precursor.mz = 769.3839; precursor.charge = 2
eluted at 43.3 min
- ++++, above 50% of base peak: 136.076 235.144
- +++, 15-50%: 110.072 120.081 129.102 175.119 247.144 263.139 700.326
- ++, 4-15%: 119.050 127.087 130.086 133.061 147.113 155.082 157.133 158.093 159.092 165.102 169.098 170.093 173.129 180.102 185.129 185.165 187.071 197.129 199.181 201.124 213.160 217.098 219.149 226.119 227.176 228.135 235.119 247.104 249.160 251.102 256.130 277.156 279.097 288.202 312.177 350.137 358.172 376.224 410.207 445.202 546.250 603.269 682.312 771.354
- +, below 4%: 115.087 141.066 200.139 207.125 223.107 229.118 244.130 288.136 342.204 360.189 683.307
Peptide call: YVLLDYAPGTSND[Dehydrated]K
Probability correct: 90%
Molecular formula: C70H104N16O23; Share of listed intensity explained: 62%; Backbone bonds with an ion: 10 of 13; Measured neutral mass: 1536.753 Da; Order not shown by the fragments: Y1-V2, L4-Y6
Fragment annotation:
127.087: int PG-CO
129.102: y1-H2O+
130.086: y1-NH3+
136.076: imm Y
147.113: y1+
155.082: int PG
169.098: int AP
185.165: int VL-CO
199.181: int LL-CO
201.124: int LD-CO
213.160: int VL
226.119: y2-H2O+
227.176: int LL
229.118: int LD
235.144: a2+
244.130: y2+
251.102: int DY-CO
256.130: int PGT
263.139: b2+
279.097: int DY
342.204: int LLD
350.137: int DYA
358.172: y3+
376.224: b3+
445.202: y4+
546.250: y5+
603.269: y6+
682.312: y7-H2O+
683.307: y7-NH3+
700.326: y7+
771.354: y8+

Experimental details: The peptides result from digestion with trypsin. The method of fragmentation was HCD.